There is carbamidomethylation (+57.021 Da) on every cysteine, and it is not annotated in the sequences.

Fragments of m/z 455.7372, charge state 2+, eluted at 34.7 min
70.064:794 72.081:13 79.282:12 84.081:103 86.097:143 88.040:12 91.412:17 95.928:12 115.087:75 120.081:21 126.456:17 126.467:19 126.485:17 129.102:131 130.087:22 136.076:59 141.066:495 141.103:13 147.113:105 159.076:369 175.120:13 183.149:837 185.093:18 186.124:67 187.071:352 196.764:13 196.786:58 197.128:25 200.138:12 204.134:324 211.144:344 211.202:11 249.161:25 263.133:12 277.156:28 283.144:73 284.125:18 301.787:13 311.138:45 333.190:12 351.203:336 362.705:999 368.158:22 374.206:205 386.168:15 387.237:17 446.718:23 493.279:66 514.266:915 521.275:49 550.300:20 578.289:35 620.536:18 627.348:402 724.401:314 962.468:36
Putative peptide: ADPIYFGK 99%
Modifications: none | Elemental formula: C44H63N9O12 | Monoisotopic mass: 909.4596 Da | Intensity explained: 87% | Bond coverage: 6 of 7 | Measured neutral mass: 909.460 Da | Peptide ends: one end was not made by the enzyme | Residues whose order the peaks leave open: A1-D2
Explained peaks:
- immonium P, 70.064
- immonium K-NH3, 84.081
- immonium L/I, 86.097
- immonium D, 88.040
- immonium F, 120.081
- y1-H2O, 129.102
- y1-NH3, 130.087
- immonium Y, 136.076
- y1, 147.113
- a2, 159.076
- int(PI-CO), 183.149
- y2-H2O, 186.124
- b2, 187.071
- y2, 204.134
- int(PI), 211.144
- int(IY-CO), 249.161
- int(IY), 277.156
- int(YF-CO), 283.144
- b3, 284.125
- int(YF), 311.138
- y3-H2O, 333.190
- y3, 351.203
- y6^2+, 362.705
- int(YFG), 368.158
- int(PIY), 374.206
- y4, 514.266
- int(PIYF), 521.275
- y5, 627.348
- y6, 724.401

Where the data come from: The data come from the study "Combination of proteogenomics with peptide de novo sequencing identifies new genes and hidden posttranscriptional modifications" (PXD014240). Sample organism: Sordaria macrospora. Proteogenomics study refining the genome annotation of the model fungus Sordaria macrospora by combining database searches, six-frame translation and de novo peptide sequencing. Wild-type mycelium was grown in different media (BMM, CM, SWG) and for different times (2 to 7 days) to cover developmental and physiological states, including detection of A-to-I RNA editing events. Recorded for this sample: strain: R19027 (wild type); genotype: wild type; genome: PRJNA391581; material: mycelium; time: 7 days; medium: BMM liquid medium; method: trypsin digestion, pH 8. The protease used was trypsin.